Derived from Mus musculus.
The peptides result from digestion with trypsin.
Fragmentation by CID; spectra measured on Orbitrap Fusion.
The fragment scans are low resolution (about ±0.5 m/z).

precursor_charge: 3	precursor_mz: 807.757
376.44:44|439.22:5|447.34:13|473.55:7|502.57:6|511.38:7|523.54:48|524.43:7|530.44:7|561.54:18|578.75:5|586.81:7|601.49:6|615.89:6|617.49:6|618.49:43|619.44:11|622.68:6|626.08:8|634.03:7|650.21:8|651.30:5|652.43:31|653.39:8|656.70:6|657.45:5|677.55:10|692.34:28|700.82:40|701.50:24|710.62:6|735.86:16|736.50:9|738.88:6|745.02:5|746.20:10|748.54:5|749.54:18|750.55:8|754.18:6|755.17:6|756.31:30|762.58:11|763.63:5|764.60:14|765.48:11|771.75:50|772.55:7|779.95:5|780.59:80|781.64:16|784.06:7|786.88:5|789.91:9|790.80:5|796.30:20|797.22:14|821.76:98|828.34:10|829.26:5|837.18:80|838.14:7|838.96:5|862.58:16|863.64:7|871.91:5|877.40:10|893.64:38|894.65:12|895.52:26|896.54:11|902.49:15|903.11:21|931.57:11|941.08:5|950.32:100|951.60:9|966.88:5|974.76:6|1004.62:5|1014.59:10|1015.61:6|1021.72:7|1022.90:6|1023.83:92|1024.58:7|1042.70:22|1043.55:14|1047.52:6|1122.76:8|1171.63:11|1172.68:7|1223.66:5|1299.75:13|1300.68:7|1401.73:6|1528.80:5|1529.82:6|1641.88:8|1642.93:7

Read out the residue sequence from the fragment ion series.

Precursor m/z 807.757, charge 3+, neutral mass 2420.249 Da.

y series, read from the C-terminus, starting from water plus a proton (19.018):
y1 376.44: +357.42 = K(+229.16)
y2 523.54: +147.10 = F
y3 652.43: +128.89 = E
y4 780.59: +128.16 = Q
y5 893.64: +113.05 = L/I
y6 1021.72: +128.08 = Q
y7 1122.76: +101.04 = T
Spacing between the final y ion and MH+: 1298.50 = a stretch of undetermined residues

From the N-terminus, the b series, with one proton (1.007) as its origin:
b ion 530.44: +529.43 = a gap that fits H + Y, or N + W, after taking off the terminal +229.16 (order open)
b ion 677.55: +147.11 = F
b ion 764.60: +87.05 = S
b ion 895.52: +130.92 = M
b ion 1042.70: +147.18 = F
b ion 1171.63: +128.93 = E
b ion 1299.75: +128.12 = Q
b ion 1528.80: +229.05 = a gap that fits D + N, or Q + T (order open)
b ion 1641.88: +113.08 = L/I

These steps get as far as <gap 529.43>FSMFEQTQLQEFK(tmt), leaving the gaps open. Read L as L or I.

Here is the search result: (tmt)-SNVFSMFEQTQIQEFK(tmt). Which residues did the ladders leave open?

Gap 529.43 -> (tmt)-SNV (529.306)
Total: 2420.245 Da calculated, 2420.249 Da from the precursor.

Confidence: 0.99
Annotated peaks: 376.44 -> y1 | 523.54 -> y2 | 652.43 -> y3 | 780.59 -> y4 | 893.64 -> y5 | 447.34 -> y5 2+ | 1021.72 -> y6 | 511.38 -> y6 2+ | 1122.76 -> y7 | 626.08 -> y8 2+ | 530.44 -> b3 | 677.55 -> b4 | 764.60 -> b5 | 895.52 -> b6 | 1042.70 -> b7 | 1171.63 -> b8 | 1299.75 -> b9 | 700.82 -> b10 2+ | 1528.80 -> b11 | 1641.88 -> b12 | 821.76 -> b12 2+ | 950.32 -> b14 2+ | 1023.83 -> b15 2+ | 762.58 -> y4-H2O | 756.31 -> b11-H2O 2+ | 736.50 -> a5 | 1014.59 -> b15-H2O 2+ or a7 | 524.43 -> y2 13C | 653.39 -> y3 13C | 781.64 -> y4 13C | 894.65 -> y5 13C | 896.54 -> b6 13C | 1022.90 -> y6 13C | 1043.55 -> b7 13C | 1172.68 -> b8 13C | 1300.68 -> b9 13C | 1529.82 -> b11 13C | 1642.93 -> b12 13C